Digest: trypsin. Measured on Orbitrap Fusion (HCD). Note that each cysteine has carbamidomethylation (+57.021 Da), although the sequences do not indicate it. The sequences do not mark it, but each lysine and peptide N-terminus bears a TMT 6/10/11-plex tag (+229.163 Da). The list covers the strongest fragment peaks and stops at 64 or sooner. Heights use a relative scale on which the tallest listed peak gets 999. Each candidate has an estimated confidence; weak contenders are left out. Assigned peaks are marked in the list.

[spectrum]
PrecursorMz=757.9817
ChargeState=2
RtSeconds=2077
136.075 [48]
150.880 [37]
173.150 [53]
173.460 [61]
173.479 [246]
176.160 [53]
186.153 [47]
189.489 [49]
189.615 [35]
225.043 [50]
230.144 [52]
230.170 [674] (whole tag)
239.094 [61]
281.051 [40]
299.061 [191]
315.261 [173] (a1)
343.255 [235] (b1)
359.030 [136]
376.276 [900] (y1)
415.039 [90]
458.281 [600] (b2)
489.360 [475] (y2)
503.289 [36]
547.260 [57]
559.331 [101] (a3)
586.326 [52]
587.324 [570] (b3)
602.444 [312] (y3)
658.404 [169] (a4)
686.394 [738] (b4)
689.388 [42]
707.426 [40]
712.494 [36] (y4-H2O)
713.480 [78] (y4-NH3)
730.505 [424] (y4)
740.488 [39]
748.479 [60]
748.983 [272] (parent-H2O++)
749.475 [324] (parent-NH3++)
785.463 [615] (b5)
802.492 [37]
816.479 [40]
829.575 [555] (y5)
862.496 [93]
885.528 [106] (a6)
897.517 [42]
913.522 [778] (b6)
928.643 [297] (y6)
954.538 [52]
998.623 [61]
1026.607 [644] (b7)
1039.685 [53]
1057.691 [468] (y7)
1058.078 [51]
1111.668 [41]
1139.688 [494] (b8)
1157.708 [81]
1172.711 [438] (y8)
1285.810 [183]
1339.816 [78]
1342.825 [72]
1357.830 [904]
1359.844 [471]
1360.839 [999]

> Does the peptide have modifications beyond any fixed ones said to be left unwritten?
No, there is none to report.

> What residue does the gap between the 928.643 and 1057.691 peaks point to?
It works out to 129.048, which fits glutamate (E) (residue mass 129.043).

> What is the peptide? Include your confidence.
LDEVVQLIK
Confidence in the match: secure

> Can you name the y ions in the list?
y1, y2, y3, y4, y5, y6, y7 and y8.